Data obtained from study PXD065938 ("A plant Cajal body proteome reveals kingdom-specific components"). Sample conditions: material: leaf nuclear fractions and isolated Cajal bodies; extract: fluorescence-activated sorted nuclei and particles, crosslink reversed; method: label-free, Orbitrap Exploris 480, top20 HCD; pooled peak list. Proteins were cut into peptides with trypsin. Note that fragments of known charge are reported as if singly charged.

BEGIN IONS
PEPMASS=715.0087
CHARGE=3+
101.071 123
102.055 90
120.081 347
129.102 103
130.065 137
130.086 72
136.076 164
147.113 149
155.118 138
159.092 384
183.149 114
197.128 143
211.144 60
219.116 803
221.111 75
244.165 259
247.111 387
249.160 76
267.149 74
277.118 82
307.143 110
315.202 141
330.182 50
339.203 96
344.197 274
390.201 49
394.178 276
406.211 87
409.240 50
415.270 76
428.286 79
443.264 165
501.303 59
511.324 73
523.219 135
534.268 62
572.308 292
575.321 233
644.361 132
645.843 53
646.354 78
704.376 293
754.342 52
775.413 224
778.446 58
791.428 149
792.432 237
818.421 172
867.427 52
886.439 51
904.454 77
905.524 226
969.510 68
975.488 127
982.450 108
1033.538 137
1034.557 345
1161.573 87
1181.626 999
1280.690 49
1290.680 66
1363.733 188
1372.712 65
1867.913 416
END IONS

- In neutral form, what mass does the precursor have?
  Using (m/z − 1.00728) × 3, the mass is 2142.004 Da.

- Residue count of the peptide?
  It contains 18 residues.

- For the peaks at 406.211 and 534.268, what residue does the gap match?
  Subtraction gives 128.057, which matches the residue mass of glutamine (Q) (128.059).

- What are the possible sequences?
    FFQTTELDWAEAGLQVC(+57.02)K	0.99

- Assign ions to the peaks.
  immonium Q	101.071
immonium E	102.055
immonium F	120.081
y1-H2O	129.102
y1-NH3	130.086
y1	147.113
immonium W	159.092
a2	267.149
y2	307.143
y3	406.211
y4	534.268
y6	704.376
b6	754.342
y7	775.413
b7	867.427
y8-H2O	886.439
y8	904.454
y9	975.488
b8	982.450
y10	1161.573